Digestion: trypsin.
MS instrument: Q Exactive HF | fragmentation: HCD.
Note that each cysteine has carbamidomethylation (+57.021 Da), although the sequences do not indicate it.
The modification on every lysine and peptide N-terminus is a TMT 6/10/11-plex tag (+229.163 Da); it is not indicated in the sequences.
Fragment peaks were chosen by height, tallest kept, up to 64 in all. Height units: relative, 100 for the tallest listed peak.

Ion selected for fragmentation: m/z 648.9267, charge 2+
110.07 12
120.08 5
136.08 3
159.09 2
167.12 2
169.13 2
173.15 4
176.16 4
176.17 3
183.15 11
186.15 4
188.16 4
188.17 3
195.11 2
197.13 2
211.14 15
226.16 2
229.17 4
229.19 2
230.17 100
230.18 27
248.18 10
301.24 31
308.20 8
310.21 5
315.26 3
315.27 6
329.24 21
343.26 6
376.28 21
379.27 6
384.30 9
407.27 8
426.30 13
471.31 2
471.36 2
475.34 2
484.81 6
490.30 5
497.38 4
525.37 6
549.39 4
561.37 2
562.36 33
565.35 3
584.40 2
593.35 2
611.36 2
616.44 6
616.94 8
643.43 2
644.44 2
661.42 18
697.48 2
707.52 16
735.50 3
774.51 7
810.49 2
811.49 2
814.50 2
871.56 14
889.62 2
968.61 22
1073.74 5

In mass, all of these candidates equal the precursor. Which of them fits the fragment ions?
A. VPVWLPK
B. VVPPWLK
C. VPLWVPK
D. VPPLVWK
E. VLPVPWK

Candidate D, VPPLVWK.

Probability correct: 0.99
Identified fragments: 159.09 -> Imm-W, 230.17 -> cleaved tag, 301.24 -> a1, 308.20 -> internal PPL, 310.21 -> internal PLV, 329.24 -> b1, 376.28 -> y1, 407.27 -> internal PPLV, 484.81 -> y6^2, 562.36 -> y2, 593.35 -> internal PPLVW, 661.42 -> y3, 735.50 -> b5, 774.51 -> y4, 871.56 -> y5, 968.61 -> y6